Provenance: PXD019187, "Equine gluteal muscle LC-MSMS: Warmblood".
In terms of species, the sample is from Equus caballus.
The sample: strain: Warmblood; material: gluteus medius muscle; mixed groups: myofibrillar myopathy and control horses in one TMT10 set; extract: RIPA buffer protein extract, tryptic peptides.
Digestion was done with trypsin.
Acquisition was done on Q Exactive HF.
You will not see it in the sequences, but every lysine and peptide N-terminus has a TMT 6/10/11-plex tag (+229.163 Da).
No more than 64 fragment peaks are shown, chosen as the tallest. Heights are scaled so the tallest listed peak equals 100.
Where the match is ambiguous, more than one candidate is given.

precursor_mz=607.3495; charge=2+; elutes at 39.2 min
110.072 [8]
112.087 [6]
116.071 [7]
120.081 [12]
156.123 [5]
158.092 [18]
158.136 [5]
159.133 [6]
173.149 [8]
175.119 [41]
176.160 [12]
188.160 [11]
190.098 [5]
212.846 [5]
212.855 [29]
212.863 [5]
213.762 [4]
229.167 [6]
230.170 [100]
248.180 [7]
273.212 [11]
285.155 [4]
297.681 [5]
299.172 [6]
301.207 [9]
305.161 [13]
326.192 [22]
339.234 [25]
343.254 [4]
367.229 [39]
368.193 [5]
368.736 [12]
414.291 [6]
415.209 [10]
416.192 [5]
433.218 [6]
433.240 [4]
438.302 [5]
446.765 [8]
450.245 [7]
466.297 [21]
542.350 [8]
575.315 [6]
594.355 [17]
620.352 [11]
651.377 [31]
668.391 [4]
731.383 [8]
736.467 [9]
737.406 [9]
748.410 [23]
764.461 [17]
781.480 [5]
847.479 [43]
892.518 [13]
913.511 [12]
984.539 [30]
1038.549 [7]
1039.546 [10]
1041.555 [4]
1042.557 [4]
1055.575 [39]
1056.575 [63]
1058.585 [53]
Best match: HVQGIQFR
Posterior probability: 0.99
Formula: C52[13C]4H89N16[15N]O13; Precursor error: -7.1 ppm; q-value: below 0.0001; Residues whose order the peaks leave open: none
Explained peaks:
110.072 → immonium H
112.087 → immonium R-17
120.081 → immonium F
158.092 → y1-17
175.119 → y1
230.170 → whole tag
285.155 → VQG internal
299.172 → QGI internal
305.161 → y2-17
326.192 → b4^2+
339.234 → a1
367.229 → b1
433.218 → y3-17
438.302 → a2
446.765 → b6^2+
450.245 → y3
466.297 → b2
594.355 → b3
620.352 → y5
651.377 → b4
731.383 → y6-17
736.467 → a5
748.410 → y6
764.461 → b5
847.479 → y7
892.518 → b6